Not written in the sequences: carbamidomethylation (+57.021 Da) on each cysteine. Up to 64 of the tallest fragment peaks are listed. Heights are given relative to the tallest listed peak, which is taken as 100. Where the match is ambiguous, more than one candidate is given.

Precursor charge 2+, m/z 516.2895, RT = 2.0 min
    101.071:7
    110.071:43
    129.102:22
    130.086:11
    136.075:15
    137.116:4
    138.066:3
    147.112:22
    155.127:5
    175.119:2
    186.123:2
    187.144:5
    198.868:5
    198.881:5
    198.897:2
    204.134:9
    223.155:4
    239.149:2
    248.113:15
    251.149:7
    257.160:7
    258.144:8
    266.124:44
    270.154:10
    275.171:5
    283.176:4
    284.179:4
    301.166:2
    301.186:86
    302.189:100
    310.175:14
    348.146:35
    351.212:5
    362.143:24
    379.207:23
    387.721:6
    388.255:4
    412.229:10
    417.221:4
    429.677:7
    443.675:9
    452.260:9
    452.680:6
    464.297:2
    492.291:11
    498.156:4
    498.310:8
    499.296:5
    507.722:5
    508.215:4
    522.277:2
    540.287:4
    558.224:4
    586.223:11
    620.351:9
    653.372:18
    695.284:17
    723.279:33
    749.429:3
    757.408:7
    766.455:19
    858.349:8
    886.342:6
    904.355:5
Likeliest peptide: GAHLIQHQK
Probability correct: 90%
Modifications: none
Chemical formula: C45H74N16O12
Precursor error: -2.7 ppm
Matched intensity: 38%
Bond coverage: 7 of 8
Observed mass: 1030.564 Da
Residues the ladder does not order: G1-A2
Interpreted peaks: 147.112 -> y1 | 275.171 -> y2 | 412.229 -> y3 | 540.287 -> y4 | 653.372 -> y5 | 766.455 -> y6 | 452.260 -> y7²⁺ | 266.124 -> b3 | 379.207 -> b4 | 492.291 -> b5 | 620.351 -> b6 | 757.408 -> b7 | 129.102 -> y1-H2O | 130.086 -> y1-NH3 | 257.160 -> y2-H2O | 258.144 -> y2-NH3 | 522.277 -> y4-H2O | 749.429 -> y6-NH3 | 248.113 -> b3-H2O | 101.071 -> a2 | 351.212 -> a4 | 464.297 -> a5 | 110.071 -> immonium H

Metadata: In terms of species, the sample is from Homo sapiens. Conditions of this sample: strain: HEK293; material: cells; extract: total proteome; method: SILAC labelling; fraction: 01. Protein cleavage by trypsin. For these spectra the fragmentation method was HCD.